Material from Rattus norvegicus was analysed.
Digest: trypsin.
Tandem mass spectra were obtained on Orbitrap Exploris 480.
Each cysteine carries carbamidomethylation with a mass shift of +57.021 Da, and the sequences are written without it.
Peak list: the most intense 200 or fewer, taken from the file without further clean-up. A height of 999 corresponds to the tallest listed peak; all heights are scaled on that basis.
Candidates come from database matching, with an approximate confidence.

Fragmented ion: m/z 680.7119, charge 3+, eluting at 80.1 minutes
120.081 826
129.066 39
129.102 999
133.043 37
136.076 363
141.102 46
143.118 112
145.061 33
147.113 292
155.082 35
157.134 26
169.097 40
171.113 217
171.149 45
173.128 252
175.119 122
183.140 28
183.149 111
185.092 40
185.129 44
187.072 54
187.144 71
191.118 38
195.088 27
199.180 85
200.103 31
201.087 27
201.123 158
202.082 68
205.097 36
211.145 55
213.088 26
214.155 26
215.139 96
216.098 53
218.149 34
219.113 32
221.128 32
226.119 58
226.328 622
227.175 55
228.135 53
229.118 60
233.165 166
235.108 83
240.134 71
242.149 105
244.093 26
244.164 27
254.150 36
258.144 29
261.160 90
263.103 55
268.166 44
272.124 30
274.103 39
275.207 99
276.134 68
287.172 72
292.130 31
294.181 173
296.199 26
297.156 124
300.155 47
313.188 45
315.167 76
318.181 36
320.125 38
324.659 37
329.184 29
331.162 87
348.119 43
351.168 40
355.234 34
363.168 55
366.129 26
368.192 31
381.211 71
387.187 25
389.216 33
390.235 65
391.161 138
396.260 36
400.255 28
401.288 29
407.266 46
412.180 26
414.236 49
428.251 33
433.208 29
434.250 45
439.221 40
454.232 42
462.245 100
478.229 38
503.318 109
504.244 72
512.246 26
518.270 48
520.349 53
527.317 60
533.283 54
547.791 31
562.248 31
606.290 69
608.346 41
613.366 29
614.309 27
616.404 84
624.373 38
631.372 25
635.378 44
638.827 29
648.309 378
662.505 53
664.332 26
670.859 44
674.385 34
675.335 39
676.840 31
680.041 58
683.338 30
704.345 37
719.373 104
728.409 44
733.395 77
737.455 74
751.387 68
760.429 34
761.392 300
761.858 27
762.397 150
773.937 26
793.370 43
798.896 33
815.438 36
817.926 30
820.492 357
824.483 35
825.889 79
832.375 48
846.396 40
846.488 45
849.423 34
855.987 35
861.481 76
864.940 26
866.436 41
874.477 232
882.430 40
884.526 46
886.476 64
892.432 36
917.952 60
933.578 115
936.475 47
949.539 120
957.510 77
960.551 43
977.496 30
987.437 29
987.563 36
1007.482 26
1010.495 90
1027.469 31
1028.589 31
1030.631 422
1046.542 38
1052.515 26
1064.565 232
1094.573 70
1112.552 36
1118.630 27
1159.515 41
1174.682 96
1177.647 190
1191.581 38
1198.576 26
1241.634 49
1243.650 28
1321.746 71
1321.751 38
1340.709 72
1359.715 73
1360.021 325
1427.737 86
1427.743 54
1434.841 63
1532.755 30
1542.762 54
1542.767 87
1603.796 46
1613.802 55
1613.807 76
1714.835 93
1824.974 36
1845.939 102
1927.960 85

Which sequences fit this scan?
SKDFQLFGSPLGKDLLFK 0.99

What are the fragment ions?
147.113 y1, 294.181 y2, 407.266 y3, 520.349 y4, 635.378 y5, 820.492 y7, 933.578 y8, 1030.631 y9, 1174.682 y11, 1321.746 y12, 1434.841 y13, 331.162 b3, 478.229 b4, 606.290 b5, 719.373 b6, 866.436 b7, 1010.495 b9, 129.102 y1-H2O, 390.235 y3-NH3, 503.318 y4-NH3, 846.488 y15-H2O++, 849.423 b7-NH3, 268.166 internal PLG, 292.130 internal FGS, 318.181 internal LFG, 389.216 internal FQL, 391.161 internal DFQ, 396.260 internal PLGK, 414.236 internal LGKD, 504.244 internal DFQL, 624.373 internal PLGKDL, 120.081 imm(F)

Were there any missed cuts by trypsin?
2 missed: after K2 and K13.

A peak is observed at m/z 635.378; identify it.
The peak at m/z 635.378 comes from y5, that is, the last 5 residues (DLLFK), charge 1+.

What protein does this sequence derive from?
Serotransferrin (Tf, P12346), residues 298 to 315; it is shared, with other genes numbering 1.

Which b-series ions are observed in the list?
b3, b4, b5, b6, b7 and b9.